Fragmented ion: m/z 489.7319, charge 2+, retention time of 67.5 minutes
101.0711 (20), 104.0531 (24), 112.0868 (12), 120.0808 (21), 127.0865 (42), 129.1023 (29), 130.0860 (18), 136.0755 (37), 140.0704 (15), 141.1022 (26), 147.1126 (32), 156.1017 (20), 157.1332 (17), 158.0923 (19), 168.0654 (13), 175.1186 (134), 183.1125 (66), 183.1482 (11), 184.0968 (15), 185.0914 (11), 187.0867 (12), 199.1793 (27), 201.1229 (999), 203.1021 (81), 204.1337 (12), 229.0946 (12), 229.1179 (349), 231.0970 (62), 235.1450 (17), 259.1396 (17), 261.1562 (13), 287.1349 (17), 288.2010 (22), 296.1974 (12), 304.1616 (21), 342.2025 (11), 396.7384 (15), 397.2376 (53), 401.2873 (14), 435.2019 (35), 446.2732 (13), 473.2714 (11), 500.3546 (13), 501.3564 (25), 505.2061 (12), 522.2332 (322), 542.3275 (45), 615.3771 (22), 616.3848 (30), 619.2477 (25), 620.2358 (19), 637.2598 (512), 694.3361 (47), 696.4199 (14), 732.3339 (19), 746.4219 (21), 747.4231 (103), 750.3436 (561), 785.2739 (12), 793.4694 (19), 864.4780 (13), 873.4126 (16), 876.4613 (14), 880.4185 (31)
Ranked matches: {"DLLDSMER": "almost certain"}
Theoretical neutral mass: 977.4488 Da
Precursor mass error: +0.5 ppm
Explained intensity: 72%
Backbone bonds with an ion: 6 of 7
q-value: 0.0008
Residues whose order the peaks leave open: D1-L2
Assigned peaks: [(104.0531, "imm M"), (112.0868, "imm R-NH3"), (158.0923, "y(1)-NH3+"), (175.1186, "y(1)+"), (201.1229, "a(2)+"), (229.1179, "b(2)+"), (287.1349, "y(2)-NH3+"), (304.1616, "y(2)+"), (342.2025, "b(3)+"), (435.2019, "y(3)+"), (505.2061, "y(4)-NH3+"), (522.2332, "y(4)+"), (619.2477, "y(5)-H2O+"), (620.2358, "y(5)-NH3+"), (637.2598, "y(5)+"), (732.3339, "y(6)-H2O+"), (750.3436, "y(6)+")]

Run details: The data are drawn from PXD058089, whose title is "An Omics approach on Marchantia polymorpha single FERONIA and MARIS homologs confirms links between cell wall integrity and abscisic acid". Sampled organism(s): Marchantia polymorpha. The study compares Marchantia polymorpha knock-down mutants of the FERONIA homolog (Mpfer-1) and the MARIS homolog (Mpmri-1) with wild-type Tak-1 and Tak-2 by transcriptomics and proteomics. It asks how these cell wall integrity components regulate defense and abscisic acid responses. Conditions of this sample: run type: fraction series; material: thallus with rhizoids; pooled conditions: Tak-1, Tak-2, Mpfer-1, Mpmri-1; extract: strong cation exchange fractionation; fraction: SCX fraction 5. The proteins underwent trypsin digestion. Acquisition: HCD on Q Exactive Plus.